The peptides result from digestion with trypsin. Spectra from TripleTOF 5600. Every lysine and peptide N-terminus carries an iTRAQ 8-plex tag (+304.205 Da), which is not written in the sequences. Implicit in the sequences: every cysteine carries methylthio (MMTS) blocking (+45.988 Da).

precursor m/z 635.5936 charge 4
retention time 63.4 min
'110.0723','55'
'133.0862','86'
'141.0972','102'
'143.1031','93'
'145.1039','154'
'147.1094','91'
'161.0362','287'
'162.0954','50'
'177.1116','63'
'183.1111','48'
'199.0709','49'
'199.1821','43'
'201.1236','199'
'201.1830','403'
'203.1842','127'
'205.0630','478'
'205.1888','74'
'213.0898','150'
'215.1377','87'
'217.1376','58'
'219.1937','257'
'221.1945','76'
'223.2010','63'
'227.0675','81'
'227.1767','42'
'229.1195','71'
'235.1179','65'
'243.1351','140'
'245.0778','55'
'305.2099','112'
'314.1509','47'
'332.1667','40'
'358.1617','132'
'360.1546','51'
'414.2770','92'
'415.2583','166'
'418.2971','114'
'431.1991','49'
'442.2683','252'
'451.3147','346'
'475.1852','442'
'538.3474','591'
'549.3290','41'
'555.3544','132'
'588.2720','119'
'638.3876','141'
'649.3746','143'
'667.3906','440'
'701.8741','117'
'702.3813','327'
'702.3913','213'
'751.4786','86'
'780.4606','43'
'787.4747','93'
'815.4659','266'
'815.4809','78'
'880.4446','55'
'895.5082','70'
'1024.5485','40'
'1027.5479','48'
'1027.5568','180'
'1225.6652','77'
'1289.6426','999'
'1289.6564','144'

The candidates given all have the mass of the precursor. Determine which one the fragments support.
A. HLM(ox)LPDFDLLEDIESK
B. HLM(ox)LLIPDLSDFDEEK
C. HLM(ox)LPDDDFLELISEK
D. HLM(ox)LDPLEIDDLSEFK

Selected: A, HLM(ox)LPDFDLLEDIESK. The number of matched b and y ions is 13 for A, 5 for B, 8 for C and 6 for D.

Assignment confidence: 0.99
Assignments: immonium H at 110.07 | int LED at 358.16 | int PDF at 360.15 | a1 at 414.28 | b1 at 442.27 | y1 at 451.31 | int PDFD at 475.19 | y2 at 538.35 | b2 at 555.35 | y3-18 at 649.37 | y3 at 667.39 | b9^2+ at 701.87 | b3 at 702.39 | b4-64 at 751.48 | b4 at 815.48 | b12^2+ at 880.44 | y5 at 895.51 | y6 at 1024.55 | b6 at 1027.56 | b8 at 1289.66